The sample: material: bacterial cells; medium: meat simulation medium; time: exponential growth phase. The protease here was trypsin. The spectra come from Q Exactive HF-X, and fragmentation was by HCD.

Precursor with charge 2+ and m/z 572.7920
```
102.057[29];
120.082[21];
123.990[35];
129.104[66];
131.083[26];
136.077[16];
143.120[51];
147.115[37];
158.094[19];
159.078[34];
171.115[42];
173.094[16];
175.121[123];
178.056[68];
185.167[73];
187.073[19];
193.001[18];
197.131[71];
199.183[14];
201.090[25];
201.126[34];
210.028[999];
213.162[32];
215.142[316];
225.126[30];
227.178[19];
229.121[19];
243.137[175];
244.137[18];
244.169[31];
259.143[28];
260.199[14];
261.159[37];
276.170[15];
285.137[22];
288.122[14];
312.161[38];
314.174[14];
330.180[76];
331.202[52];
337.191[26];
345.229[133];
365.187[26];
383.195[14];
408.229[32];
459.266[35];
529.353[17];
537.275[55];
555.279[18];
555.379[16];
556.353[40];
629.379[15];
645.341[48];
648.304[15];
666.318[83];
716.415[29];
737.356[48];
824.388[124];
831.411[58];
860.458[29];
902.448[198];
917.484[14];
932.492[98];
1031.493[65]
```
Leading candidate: IEAGEWQSPK
Estimated confidence: 99%
Calculated mass: 1143.5560 Da
Intensity explained: 29%
Cleavages seen: 8 of 9
Protein's organism: Leuconostoc gelidum
Neutral mass: 1143.569 Da
Order taken from the database: G4-E5
Annotated peaks: {"y1": 147.115, "y2": 244.169, "y3": 331.202, "y4": 459.266, "y5": 645.341, "y7": 831.411, "y8": 902.448, "y9": 1031.493, "b2": 243.137, "b3": 314.174, "y1-18": 129.104, "b2-18": 225.126, "a2": 215.142, "imm E": 102.057}